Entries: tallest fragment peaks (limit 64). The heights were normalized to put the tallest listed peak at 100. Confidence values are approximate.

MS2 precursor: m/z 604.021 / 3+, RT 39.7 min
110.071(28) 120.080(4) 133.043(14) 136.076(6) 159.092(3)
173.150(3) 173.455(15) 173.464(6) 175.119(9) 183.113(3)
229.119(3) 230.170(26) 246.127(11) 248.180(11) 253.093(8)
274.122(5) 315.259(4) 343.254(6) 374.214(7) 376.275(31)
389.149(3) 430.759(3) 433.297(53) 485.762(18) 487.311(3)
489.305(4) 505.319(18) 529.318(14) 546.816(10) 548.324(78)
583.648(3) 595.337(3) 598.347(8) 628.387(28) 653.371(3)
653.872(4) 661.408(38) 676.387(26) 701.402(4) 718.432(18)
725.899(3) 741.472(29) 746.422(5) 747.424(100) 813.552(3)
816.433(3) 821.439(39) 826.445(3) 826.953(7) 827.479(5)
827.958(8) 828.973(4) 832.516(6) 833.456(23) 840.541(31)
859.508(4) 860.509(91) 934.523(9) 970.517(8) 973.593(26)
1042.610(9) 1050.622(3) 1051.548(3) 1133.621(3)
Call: (+229.16)-IGIDLVHDNVEK(+229.16) (very high, 99%)
Chemical formula: C75[13C]8H138N18[15N]2O24
Monoisotopic mass: 1809.0402 Da
Matched intensity: 32%
Backbone bonds with an ion: 8 of 11
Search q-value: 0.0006
From protein: Tektin-5 (TEKT5, Q96M29)
Position in protein: 201-212
Organism: Homo sapiens
Measured neutral mass: 1809.041 Da
Fragment assignments:
840.54	b6
376.28	y1
741.47	b5
110.07	imm H
628.39	b4
230.17	whole tag
833.46	y5
485.76	y6 2+
505.32	y2
718.43	y4
546.82	b8 2+
970.52	y6
598.35	precursor-NH3 3+
343.25	b1
701.40	y4-NH3
315.26	a1
653.87	b10 2+ iso1
489.31	b7 2+
487.31	y2-H2O
816.43	y5-NH3
725.90	y11-NH3 2+
653.37	b10 2+

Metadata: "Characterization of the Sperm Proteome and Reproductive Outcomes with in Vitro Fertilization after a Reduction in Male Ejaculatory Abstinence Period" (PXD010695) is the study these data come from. Material from Homo sapiens was analysed. Sample details: material: sperm from semen; clinical group: normal. Protein digestion was performed with trypsin. The spectra come from Orbitrap Fusion, and fragmentation was by HCD.